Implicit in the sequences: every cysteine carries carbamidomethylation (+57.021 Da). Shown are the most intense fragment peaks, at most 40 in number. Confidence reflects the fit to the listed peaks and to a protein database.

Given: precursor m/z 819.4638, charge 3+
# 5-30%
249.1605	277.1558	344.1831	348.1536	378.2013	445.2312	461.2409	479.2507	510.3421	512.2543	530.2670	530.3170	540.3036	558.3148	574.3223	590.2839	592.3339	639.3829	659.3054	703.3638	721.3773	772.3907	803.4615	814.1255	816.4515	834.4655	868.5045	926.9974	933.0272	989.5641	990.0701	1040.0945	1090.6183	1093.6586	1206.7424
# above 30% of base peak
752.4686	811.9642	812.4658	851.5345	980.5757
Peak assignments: a2 249.1605 | b2 277.1558 | int(TLE) 344.1831 | b3 378.2013 | int(TTLE) 445.2312 | b4-H2O 461.2409 | b4 479.2507 | y4 510.3421 | int(PTMSL) 530.2670 | b5-H2O 574.3223 | b5 592.3339 | y5 639.3829 | b6-H2O 703.3638 | b6 721.3773 | y6 752.4686 | y14^2 811.9642 | y14^2 M+1 812.4658 | b7-H2O 816.4515 | b7 834.4655 | y7 851.5345 | y15^2 868.5045 | y16^2 933.0272 | y8 980.5757 | y17^2 989.5641 | y17^2 M+1 990.0701 | y18^2 1040.0945 | y19^2 1090.6183 | y9 1093.6586 | y10 1206.7424
Putative IDs: {"IYTTLELPTMSLIEVLEILHK": 0.50, "IYTTIELPTMSLIEVLEILHK": 0.50}

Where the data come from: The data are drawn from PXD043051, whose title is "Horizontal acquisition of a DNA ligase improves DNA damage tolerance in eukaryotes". Source organism: Adineta vaga. Sample details: material: whole animal soluble protein extract. For digestion, trypsin was used. Spectra from timsTOF Pro.